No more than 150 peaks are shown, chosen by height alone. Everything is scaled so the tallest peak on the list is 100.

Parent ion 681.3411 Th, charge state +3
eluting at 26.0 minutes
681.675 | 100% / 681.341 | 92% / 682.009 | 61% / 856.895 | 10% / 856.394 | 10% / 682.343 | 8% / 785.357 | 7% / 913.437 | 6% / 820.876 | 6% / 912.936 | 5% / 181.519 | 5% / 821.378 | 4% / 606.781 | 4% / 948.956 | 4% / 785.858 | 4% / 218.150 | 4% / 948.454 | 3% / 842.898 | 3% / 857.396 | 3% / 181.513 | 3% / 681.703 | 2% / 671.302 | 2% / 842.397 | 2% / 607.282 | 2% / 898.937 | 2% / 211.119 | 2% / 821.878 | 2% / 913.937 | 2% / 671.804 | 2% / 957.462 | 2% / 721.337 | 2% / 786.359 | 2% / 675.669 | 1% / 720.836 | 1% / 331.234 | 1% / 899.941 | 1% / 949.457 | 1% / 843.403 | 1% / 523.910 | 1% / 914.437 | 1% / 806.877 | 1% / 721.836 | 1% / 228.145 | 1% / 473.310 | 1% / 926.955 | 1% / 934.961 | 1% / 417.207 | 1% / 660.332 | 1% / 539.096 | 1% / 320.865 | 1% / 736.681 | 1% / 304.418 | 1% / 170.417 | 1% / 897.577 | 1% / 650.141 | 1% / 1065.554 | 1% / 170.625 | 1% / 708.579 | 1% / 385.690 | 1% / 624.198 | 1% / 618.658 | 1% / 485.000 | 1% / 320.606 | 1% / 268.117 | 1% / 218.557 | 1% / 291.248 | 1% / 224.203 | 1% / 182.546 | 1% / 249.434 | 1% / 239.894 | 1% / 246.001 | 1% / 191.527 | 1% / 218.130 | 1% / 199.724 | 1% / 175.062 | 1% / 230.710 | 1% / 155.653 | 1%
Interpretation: ARPC(+57.02)RENVNDEVEAALAK
Match confidence: very high
Runners-up: none found
Modifications: carbamidomethylation on C4 | Chemical formula: C83H140N28O30S | Theoretical neutral mass: 2041.0011 Da | Precursor error: +0.2 ppm | Intensity explained: 90%
Matched peaks:
ion	m/z
b(2)-NH3	211.119
y(2)	218.150
b(2)	228.145
y(3)	331.234
b(6)++	385.690
y(5)	473.310
b(10)++	606.781
b(10)++ M+1	607.282
b(11)++	671.302
b(11)++ M+1	671.804
prec-NH3+++	675.669
prec+++	681.341
prec+++ M+1	681.675
prec+++ M+2	682.009
prec+++ M+3	682.343
b(12)++	720.836
b(12)++ M+1	721.337
b(12)++ M+2	721.836
b(13)++	785.357
b(13)++ M+1	785.858
b(13)++ M+2	786.359
b(14)++	820.876
b(14)++ M+1	821.378
b(14)++ M+2	821.878
b(15)++	856.394
b(15)++ M+1	856.895
b(15)++ M+2	857.396
y(16)-H2O++	898.937
b(16)++	912.936
b(16)++ M+1	913.437
b(16)++ M+2	913.937
b(16)++ M+3	914.437
b(17)++	948.454
b(17)++ M+1	948.956
b(17)++ M+2	949.457

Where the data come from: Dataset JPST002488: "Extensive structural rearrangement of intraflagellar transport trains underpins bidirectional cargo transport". In terms of species, the sample is from Chlamydomonas reinhardtii. The sample: strain: CC-4422 (dhc1b-3, mt+); genotype: dhc1b-3 temperature-sensitive dynein-2 heavy chain mutant; material: cilia; treatment: 34 °C for 10 hours, in situ DSSO cross-linking; medium: Tris-acetate-phosphate (TAP); extract: DSSO cross-linked peptides, size exclusion chromatography fraction; fraction: SEC C4. Proteins were proteolysed with trypsin. MS used: Orbitrap Eclipse.